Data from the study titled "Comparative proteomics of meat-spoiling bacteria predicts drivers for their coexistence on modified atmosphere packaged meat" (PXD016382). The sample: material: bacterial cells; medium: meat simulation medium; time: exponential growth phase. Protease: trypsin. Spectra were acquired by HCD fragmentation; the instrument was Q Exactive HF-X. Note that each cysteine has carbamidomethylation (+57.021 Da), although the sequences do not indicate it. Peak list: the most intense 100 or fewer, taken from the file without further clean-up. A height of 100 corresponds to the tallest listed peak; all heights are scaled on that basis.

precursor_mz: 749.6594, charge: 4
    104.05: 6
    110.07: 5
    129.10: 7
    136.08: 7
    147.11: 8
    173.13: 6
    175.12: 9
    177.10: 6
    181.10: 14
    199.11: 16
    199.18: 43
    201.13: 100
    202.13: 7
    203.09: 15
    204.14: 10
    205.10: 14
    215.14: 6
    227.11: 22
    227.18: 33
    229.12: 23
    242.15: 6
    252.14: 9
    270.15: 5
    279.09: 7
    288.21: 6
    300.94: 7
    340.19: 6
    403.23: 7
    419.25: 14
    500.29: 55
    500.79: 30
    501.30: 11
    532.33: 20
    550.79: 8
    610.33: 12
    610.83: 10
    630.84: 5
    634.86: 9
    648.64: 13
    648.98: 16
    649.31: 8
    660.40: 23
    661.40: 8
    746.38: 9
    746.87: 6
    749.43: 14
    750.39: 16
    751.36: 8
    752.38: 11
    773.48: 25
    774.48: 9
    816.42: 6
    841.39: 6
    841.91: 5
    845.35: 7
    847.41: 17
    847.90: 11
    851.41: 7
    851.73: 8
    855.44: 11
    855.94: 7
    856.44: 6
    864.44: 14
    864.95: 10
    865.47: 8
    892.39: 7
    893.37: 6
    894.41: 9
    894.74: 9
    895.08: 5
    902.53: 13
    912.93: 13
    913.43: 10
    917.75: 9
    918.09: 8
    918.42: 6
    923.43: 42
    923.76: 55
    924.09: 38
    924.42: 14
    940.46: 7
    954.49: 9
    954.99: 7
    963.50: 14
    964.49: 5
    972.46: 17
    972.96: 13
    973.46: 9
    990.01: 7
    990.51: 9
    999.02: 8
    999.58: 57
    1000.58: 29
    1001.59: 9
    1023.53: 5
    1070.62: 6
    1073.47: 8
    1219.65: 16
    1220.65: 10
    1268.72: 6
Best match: IIVGATHENDKGYDLTPTAPELQLMLR
Match probability: 90%
Calculated monoisotopic mass: 2994.5485 Da; Mass error: +20.0 ppm; Matched intensity: 41%; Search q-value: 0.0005; Observed mass: 2994.608 Da
Fragment ions: 104.05 -> immonium M | 110.07 -> immonium H | 136.08 -> immonium Y | 175.12 -> y1 | 199.18 -> a2 | 227.18 -> b2 | 252.14 -> int. PTA-H2O | 270.15 -> int. PTA | 288.21 -> y2 | 340.19 -> int. PEL | 419.25 -> y3 | 500.29 -> y8^2 | 500.79 -> y8^2 iso1 | 501.30 -> y8^2 iso2 | 532.33 -> y4 | 634.86 -> y11^2 | 660.40 -> y5 | 661.40 -> y5 iso1 | 773.48 -> y6 | 774.48 -> y6 iso1 | 855.44 -> b16-H2O^2 | 855.94 -> b16-H2O^2 iso1 | 856.44 -> b16-H2O^2 iso2 | 864.44 -> b16^2 | 864.95 -> b16^2 iso1 | 902.53 -> y7 | 954.49 -> b18-H2O^2 | 954.99 -> b18-H2O^2 iso1 | 963.50 -> b18^2 | 990.01 -> b19-H2O^2 | 990.51 -> b19-H2O^2 iso1 | 999.02 -> b19^2 | 999.58 -> y8 | 1000.58 -> y8 iso1 | 1001.59 -> y8 iso2 | 1070.62 -> y9 | 1268.72 -> y11